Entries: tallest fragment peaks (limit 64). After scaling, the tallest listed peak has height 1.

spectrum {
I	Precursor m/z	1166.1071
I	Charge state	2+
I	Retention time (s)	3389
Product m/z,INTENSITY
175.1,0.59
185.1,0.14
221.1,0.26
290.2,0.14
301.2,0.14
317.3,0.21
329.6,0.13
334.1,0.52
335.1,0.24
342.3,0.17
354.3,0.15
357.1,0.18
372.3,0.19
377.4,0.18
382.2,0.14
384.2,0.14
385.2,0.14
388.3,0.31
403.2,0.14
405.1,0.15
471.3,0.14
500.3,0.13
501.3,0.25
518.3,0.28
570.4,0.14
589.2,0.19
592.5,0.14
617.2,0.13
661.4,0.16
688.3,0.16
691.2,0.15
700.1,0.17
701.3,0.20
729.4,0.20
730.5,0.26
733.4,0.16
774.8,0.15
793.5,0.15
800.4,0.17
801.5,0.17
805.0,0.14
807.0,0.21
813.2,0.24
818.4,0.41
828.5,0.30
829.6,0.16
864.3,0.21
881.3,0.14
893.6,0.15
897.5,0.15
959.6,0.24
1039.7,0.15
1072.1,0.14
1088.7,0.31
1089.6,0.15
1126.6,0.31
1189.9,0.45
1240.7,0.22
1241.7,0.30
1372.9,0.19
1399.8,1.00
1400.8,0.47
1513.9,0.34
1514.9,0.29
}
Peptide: GYILASNVNPITEMVNNIAAAR, probability 0.99
Modifications: none
Formula: C101H167N29O32S
Theoretical neutral mass: 2330.2053 Da
Observed mass: 2330.200 Da
Annotated peaks: y1 175.1 | b2 221.1 | y3 317.3 | b3 334.1 | y4 388.3 | b5-H2O 500.3 | y5 501.3 | b5 518.3 | b7-H2O 701.3 | y7 729.4 | b8-NH3 801.5 | y15^2 807.0 | b8 818.4 | y8 828.5 | y8 13C 829.6 | y9 959.6 | y10 1088.7 | y10 13C 1089.6 | y11 1189.9 | b13 1372.9 | y13 1399.8 | y13 13C 1400.8 | y14 1513.9 | y14 13C 1514.9

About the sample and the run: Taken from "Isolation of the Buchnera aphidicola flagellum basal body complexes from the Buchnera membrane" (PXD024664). Material from Buchnera aphidicola str. APS (Acyrthosiphon pisum) was analysed. Proteolytic enzyme: trypsin. The peptides were measured on Orbitrap Fusion. Fragment m/z values are accurate only to about 0.5.